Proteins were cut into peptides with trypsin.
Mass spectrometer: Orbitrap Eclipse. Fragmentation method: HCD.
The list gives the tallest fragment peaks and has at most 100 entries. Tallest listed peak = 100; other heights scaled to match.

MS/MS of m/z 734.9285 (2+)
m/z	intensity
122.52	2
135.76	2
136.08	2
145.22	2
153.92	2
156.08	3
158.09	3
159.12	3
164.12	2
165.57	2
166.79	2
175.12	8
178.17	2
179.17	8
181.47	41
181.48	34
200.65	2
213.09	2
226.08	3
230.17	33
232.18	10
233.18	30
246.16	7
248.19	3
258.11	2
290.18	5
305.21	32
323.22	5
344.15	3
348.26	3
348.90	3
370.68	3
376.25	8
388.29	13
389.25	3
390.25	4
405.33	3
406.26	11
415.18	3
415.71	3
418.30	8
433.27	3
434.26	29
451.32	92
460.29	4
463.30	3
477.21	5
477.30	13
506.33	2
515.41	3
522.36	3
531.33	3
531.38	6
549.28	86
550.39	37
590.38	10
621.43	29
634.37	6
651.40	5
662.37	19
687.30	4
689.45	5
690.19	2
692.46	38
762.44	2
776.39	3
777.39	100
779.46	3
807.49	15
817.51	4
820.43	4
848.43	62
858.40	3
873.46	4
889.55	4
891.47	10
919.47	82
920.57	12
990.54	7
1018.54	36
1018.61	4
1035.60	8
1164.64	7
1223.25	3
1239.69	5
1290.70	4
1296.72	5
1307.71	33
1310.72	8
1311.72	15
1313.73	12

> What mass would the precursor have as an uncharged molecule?
Using (m/z − 1.00728) × 2, the mass is 1467.842 Da.

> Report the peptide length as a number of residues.
Length: 8 residues.

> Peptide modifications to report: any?
Yes: a TMTpro tag on the N-terminus and a TMTpro tag on K8.

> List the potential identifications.
(tmtpro)-EDIDAAVK(tmtpro) (near certain, 99%)

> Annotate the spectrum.
258.11	int(DAA)
305.21	intact tag
344.15	int(DID)
406.26	a1
415.18	int(DIDA)
434.26	b1
451.32	y1
549.28	b2
550.39	y2
621.43	y3
634.37	a3
662.37	b3
692.46	y4
777.39	b4
807.49	y5
820.43	a5
848.43	b5
891.47	a6
919.47	b6
920.57	y6
990.54	a7
1018.54	b7
1035.60	y7

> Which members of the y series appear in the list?
y1, y2, y3, y4, y5, y6 and y7.

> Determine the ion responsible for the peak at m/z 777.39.
The peak at m/z 777.39 is b4: the first 4 residues (EDID), charge 1+.